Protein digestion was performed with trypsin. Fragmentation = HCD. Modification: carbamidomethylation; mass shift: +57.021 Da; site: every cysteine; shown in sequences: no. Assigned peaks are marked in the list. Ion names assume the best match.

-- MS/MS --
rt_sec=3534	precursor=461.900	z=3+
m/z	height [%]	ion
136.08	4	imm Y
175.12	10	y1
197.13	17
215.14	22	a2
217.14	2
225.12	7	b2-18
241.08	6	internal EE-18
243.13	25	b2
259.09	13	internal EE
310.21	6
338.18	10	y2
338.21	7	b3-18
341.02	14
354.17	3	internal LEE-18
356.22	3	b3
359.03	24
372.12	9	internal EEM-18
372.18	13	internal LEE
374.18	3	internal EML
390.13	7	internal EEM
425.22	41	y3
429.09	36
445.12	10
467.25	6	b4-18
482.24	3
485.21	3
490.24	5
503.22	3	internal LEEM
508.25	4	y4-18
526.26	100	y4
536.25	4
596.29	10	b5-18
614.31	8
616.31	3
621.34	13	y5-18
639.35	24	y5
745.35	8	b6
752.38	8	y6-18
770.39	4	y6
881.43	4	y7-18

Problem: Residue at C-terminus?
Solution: Arginine, i.e. R.

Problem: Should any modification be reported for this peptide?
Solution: Yes. Modification list: deamidation on Q1.

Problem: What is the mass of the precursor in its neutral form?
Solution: 1382.678 Da, where the mass equals 3 times (m/z − 1.00728).

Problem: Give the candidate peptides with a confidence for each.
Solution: Q[+0.9840]LLEEMLTSYR - 0.99

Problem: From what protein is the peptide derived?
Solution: Protein phosphatase 1B (PPM1B, O75688), residues 409 to 419.

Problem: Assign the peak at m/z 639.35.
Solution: The peak at m/z 639.35 comes from y5, that is, the last 5 residues (LTSYR), charge 1+.

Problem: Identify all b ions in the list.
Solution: b2, b3 and b6.

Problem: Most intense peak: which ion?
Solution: The ion y4 gives the peak at m/z 526.26; it corresponds to the last 4 residues (TSYR), charge 1+.